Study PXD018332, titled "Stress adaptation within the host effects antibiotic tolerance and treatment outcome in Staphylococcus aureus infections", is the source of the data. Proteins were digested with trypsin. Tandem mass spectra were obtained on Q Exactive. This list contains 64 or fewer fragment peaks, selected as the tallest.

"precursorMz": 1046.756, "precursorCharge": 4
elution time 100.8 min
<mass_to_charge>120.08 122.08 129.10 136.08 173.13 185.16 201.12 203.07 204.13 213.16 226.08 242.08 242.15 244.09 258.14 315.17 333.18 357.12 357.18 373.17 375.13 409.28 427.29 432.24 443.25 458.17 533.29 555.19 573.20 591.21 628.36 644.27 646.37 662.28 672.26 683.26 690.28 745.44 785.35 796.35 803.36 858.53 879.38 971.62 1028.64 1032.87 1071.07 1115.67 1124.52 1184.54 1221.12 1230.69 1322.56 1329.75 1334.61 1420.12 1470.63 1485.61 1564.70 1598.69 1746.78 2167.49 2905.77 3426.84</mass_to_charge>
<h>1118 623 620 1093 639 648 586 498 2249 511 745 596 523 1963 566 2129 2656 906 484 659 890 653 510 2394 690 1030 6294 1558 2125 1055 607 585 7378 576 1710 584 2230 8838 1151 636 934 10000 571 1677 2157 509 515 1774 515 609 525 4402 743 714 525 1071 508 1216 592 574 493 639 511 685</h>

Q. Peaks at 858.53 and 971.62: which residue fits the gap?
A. With a residue mass of 113.08, leucine or isoleucine (L/I) matches the gap of 113.09.

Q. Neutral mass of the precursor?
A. 4182.995 Da, the result of (m/z minus 1.00728) times 4.

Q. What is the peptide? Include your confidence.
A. ENMTDVIQDFEYFLEQNHLQGDSTVDSGILVLTVEGK (prob. 0.99)

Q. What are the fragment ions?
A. {"y8": 858.53, "y7": 745.44, "y6": 646.37, "y5": 533.29, "y12": 1230.69, "y3": 333.18, "y4": 432.24, "y2": 204.13, "b6": 690.28, "y10": 1028.64, "y3-H2O": 315.17, "b5-H2O": 573.20, "b2": 244.09, "y11": 1115.67, "b6-H2O": 672.26, "y9": 971.62, "b12": 1485.61, "b7-H2O": 785.35, "immonium F": 120.08, "immonium Y": 136.08, "b5": 591.21, "b4-H2O": 458.17, "b7": 803.36, "b3-H2O": 357.12, "b3": 375.13, "b2-H2O": 226.08, "b11": 1322.56, "y13": 1329.75, "internal LTVE": 443.25, "internal DSGI": 373.17, "internal VI-CO": 185.16, "internal TV-CO": 173.13, "y1-H2O": 129.10, "y6-H2O": 628.36, "internal TV": 201.12, "a6": 662.28, "b28-NH3++": 1598.69, "y5-H2O++": 258.14, "internal IQ": 242.15, "internal VI": 213.16, "internal LVLT": 427.29, "internal DS": 203.07, "internal IQD": 357.18}

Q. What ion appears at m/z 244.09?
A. What appears at m/z 244.09 is b2, namely the first 2 residues (EN), charge 1+.

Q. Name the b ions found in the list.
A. b2, b3, b5, b6, b7, b11 and b12.

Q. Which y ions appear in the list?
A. y2, y3, y4, y5, y6, y7, y8, y9, y10, y11, y12 and y13.

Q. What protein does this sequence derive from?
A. Putative dipeptidase SAV1751 (SAV1751, Q7A2R1), residues 230 to 266.